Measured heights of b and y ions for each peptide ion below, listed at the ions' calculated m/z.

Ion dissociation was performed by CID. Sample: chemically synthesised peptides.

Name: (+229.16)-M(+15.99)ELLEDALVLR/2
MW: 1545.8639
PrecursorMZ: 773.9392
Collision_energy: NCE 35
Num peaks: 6
343.713 14 y6++
571.393 100 y5
585.840 29 y10++
686.420 14 y6
976.486 57 b6
1041.630 14 y9

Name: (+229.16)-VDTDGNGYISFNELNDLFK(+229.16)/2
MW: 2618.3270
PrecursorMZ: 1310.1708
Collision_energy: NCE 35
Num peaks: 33
376.276 14 y1
444.266 27 b2
523.344 21 y2
545.313 5 b3
636.428 48 y3
660.340 100 b4
717.362 5 b5
751.455 19 y4
831.405 19 b6
865.498 19 y5
866.461 11 y12++
888.426 16 b7
978.582 21 y6
980.504 6 y15++
1051.489 49 b8
1107.625 12 y7
1146.055 14 y18++
1164.573 61 b9
1221.668 43 y8
1251.605 12 b10
1368.736 17 y9
1398.674 7 b11
1455.768 70 y10
1512.717 12 b12
1568.852 25 y11
1641.759 17 b13
1731.916 9 y12
1754.844 18 b14
1788.937 12 y13
1868.886 6 b15
1902.980 3 y14
1960.001 50 y15
1983.913 39 b16

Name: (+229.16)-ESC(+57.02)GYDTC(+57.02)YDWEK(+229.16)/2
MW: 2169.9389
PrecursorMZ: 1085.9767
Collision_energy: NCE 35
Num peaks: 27
359.213 6 b1
376.276 14 y1
446.245 4 b2
505.318 7 y2
606.275 4 b3
663.297 6 b4
673.300 2 y8++
691.398 74 y3
806.425 9 y4
826.360 9 b5
863.358 2 y11++
906.874 2 y12++
941.387 85 b6
969.488 8 y5
1042.435 16 b7
1129.519 8 y6
1202.466 5 b8
1230.566 63 y7
1345.593 12 y8
1365.529 5 b9
1480.556 100 b10
1508.656 4 y9
1565.678 5 y10
1666.635 6 b11
1725.709 5 y11
1795.678 17 b12
1812.741 12 y12

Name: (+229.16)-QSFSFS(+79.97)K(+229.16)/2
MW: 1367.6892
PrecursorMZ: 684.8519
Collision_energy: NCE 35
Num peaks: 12
358.229 36 b1
376.276 100 y1
445.261 39 b2
543.274 12 y2
592.329 56 b3
679.361 4 b4
690.343 2 y3
777.375 20 y4
826.430 28 b5
924.443 10 y5
993.428 8 b6
1011.475 20 y6

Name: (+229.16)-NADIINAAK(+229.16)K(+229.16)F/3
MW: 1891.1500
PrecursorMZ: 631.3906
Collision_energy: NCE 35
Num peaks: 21
344.213 10 b1
415.250 8 b2
440.805 8 y3++
476.323 16 y4++
511.842 18 y5++
523.344 20 y2
530.277 68 b3
568.863 18 y6++
643.361 18 b4
681.947 100 y8++
685.414 24 b9++
739.461 22 y9++
756.445 14 b5
774.979 24 y10++
870.488 36 b6
880.602 6 y3
941.525 4 b7
951.639 8 y4
1012.562 2 b8
1022.676 6 y5
1136.719 4 y6

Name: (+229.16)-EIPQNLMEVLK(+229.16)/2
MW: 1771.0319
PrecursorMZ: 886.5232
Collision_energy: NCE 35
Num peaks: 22
359.213 42 b1
376.276 21 y1
472.297 42 b2
489.360 14 y2
569.350 1 b3
588.428 13 y3
650.878 2 y9++
697.408 5 b4
707.420 6 y10++
717.471 10 y4
811.451 8 b5
848.511 13 y5
924.535 8 b6
961.595 7 y6
1055.576 6 b7
1075.638 9 y7
1184.618 13 b8
1203.697 3 y8
1283.687 15 b9
1300.750 100 y9
1396.771 12 b10
1413.834 15 y10

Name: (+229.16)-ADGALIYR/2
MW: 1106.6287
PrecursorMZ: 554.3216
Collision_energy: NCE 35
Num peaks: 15
175.119 18 y1
301.207 11 b1
318.197 3 y5++
338.182 6 y2
416.234 85 b2
451.266 2 y3
473.256 5 b3
544.293 46 b4
564.350 4 y4
635.388 4 y5
657.377 64 b5
692.409 100 y6
770.461 75 b6
807.436 17 y7
933.524 40 b7

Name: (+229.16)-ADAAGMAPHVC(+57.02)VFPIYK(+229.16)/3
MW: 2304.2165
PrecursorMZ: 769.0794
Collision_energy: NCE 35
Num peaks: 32
301.207 2 b1
375.242 1 y4++
376.276 9 y1
416.234 10 b2
487.271 2 b3
526.263 53 b9++
539.339 16 y2
558.308 3 b4
575.797 32 b10++
615.330 7 b5
652.423 6 y3
655.813 58 b11++
696.389 2 y9++
705.347 46 b12++
744.915 13 y10++
746.370 16 b6
749.476 100 y4
778.881 24 b13++
817.408 50 b7
827.408 4 b14++
874.465 3 y13++
883.950 7 b15++
896.544 53 y5
914.460 2 b8
945.502 10 y15++
965.481 5 b16++
995.613 13 y6
1003.016 3 y16++
1051.519 7 b9
1150.588 2 b10
1155.643 25 y7
1254.712 7 y8

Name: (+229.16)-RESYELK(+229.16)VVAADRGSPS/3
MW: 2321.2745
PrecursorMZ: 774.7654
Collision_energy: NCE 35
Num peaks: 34
258.161 1 b2++
345.164 3 y7++
386.271 8 b1
447.730 6 b5++
479.751 2 y10++
503.257 37 y5
504.272 8 b6++
515.314 6 b2
602.346 3 b3
618.284 6 y6
658.380 18 y11++
682.901 54 b7++
689.321 10 y7
714.922 53 y12++
732.435 51 b8++
760.358 31 y8
765.409 18 b4
779.444 2 y13++
781.969 15 b9++
817.488 19 b10++
853.006 12 b11++
859.427 21 y9
860.975 10 y14++
894.452 24 b5
904.491 21 y15++
910.520 100 b12++
958.495 16 y10
969.013 20 y16++
988.570 2 b13++
1007.536 6 b6
1017.081 3 b14++
1060.597 9 b15++
1109.123 1 b16++
1315.753 1 y11

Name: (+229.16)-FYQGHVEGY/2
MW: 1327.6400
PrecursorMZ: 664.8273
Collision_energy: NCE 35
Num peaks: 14
368.145 1 y3
377.239 2 b1
431.724 76 b5++
467.214 15 y4
481.258 43 b6++
540.302 4 b2
545.780 100 b7++
574.290 55 b8++
604.273 3 y5
668.361 7 b3
725.382 18 b4
862.441 22 b5
952.416 1 y8
961.509 15 b6

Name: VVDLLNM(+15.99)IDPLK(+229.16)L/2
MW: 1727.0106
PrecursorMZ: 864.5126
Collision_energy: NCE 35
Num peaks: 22
314.171 4 b3
427.255 7 b4
489.360 16 y2
540.339 8 b5
594.847 4 y8++
602.444 6 y3
651.389 6 y9++
654.382 5 b6
699.497 71 y4
707.931 8 y10++
765.444 14 y11++
798.965 100 b12++
801.417 25 b7
814.524 98 y5
914.502 25 b8
927.608 36 y6
1029.529 29 b9
1074.643 14 y7
1126.581 1 b10
1188.686 29 y8
1239.665 11 b11
1301.770 5 y9

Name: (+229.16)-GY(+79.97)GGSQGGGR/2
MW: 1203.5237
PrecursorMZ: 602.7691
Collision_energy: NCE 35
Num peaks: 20
175.119 23 y1
232.140 24 y2
287.192 16 b1
289.162 30 y3
338.162 5 y8++
346.183 74 y4
459.677 2 y9++
474.242 24 y5
530.221 12 b2
561.274 83 y6
587.243 35 b3
618.295 20 y7
644.264 62 b4
675.317 41 y8
731.296 22 b5
859.355 98 b6
916.376 57 b7
918.347 21 y9
973.398 35 b8
1030.419 100 b9

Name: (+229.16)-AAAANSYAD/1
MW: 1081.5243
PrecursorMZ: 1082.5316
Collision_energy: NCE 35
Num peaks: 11
301.207 8 b1
372.244 64 b2
443.282 79 b3
514.319 66 b4
569.220 4 y5
628.362 94 b5
711.294 9 y7
715.394 100 b6
782.332 9 y8
878.457 58 b7
949.494 58 b8